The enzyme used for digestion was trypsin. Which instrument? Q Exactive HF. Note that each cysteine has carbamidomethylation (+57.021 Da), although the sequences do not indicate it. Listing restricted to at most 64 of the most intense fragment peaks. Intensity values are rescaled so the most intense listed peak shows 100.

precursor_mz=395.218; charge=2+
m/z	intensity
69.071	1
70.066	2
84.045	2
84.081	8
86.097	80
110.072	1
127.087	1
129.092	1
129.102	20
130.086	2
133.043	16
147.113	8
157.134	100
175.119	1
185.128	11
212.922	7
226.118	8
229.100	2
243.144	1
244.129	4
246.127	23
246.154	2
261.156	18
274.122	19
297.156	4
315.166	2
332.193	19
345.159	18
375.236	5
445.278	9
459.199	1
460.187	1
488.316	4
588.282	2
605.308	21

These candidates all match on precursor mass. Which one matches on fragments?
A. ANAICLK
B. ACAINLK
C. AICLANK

C: AICLANK. b and y ions matched: 1 for A, 1 for B and 7 for C.

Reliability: 99%
Peak assignments: 84.081: imm K-NH3; 86.097: imm L/I; 129.102: y1-H2O; 130.086: y1-NH3; 133.043: imm C(cam); 147.113: y1; 157.134: a2; 185.128: b2; 243.144: y2-H2O; 244.129: y2-NH3; 246.127: int(IC-CO); 261.156: y2; 274.122: int(IC); 315.166: y3-NH3; 332.193: y3; 345.159: b3; 445.278: y4; 459.199: int(CLAN); 588.282: y5-NH3; 605.308: y5